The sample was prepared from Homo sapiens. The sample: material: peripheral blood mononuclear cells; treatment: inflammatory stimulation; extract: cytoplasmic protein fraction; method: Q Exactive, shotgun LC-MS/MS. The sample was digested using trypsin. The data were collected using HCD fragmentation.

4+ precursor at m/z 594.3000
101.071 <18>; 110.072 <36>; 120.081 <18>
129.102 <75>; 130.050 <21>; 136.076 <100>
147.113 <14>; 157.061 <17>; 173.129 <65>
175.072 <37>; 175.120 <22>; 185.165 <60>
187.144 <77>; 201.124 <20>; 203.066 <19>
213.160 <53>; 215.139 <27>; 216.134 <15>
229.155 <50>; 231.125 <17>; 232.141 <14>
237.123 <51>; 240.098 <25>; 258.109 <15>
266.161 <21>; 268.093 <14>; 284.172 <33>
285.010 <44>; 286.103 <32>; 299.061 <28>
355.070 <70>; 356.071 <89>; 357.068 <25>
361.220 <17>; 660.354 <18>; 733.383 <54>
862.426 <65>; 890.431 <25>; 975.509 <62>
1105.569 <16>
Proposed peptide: DSTYSLSSTLTLSKADYEKHK (90%)
Formula: C103H164N26O38
Calculated monoisotopic mass: 2373.1700 Da
Precursor error: +0.4 ppm
Explained intensity: 29%
Bond coverage: 6 of 20
Residues whose order the peaks leave open: D1-S2, T3-L10, T11-L12, S13-K14, A15-K19
Assignments: 147.113 = y1, 284.172 = y2, 890.431 = y7, 1105.569 = y9, 660.354 = y11++, 203.066 = b2, 129.102 = y1-H2O, 266.161 = y2-H2O, 286.103 = b3-H2O, 175.072 = a2, 110.072 = imm. H, 136.076 = imm. Y